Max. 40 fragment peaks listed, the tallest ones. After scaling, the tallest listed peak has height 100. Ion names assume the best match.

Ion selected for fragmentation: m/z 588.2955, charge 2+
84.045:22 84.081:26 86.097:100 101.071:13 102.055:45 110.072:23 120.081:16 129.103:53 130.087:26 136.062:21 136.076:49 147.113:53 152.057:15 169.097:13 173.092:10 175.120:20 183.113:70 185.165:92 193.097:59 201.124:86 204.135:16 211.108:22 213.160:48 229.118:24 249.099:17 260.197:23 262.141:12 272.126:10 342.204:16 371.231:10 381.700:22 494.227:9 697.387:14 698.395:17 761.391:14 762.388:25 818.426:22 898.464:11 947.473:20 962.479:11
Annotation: y1 +K at 147.11, y2 +L at 260.20, y7 at 818.43, y8 +E at 947.47, b2 +EV at 229.12, y1-H2O at 129.10, y1-NH3 at 130.09, y3-H2O at 371.23, b2-H2O at 211.11, a1 at 102.06, a2 at 201.12, imm E-H2O at 84.05, imm K-NH3 at 84.08, imm L/I at 86.10
Best match: EVESDNLELK
Confidence: probable, 90%
Modified residues: none; Molecular formula: C49H82N12O21; Theoretical neutral mass: 1174.5717 Da; Precursor mass error: +4.0 ppm; Intensity explained: 45%; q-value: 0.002; Residues the ladder does not order: E1-V2, S4-E8
Further peaks fit a co-eluting peptide: LVEAPAVAM(ox)EK, 2+, precursor 587.31. Ions: b2 at 213.16, b3 at 342.20, y4 at 494.23, y7 at 761.39, b9 at 898.46

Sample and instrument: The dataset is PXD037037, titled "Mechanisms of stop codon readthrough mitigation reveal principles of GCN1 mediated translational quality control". The study covers Caenorhabditis elegans and Homo sapiens. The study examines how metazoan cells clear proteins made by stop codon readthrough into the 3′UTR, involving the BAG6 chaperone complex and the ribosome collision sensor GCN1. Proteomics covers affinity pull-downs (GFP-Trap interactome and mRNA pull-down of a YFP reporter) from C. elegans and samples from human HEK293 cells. Digestion: trypsin. These are HCD spectra acquired on Q Exactive HF.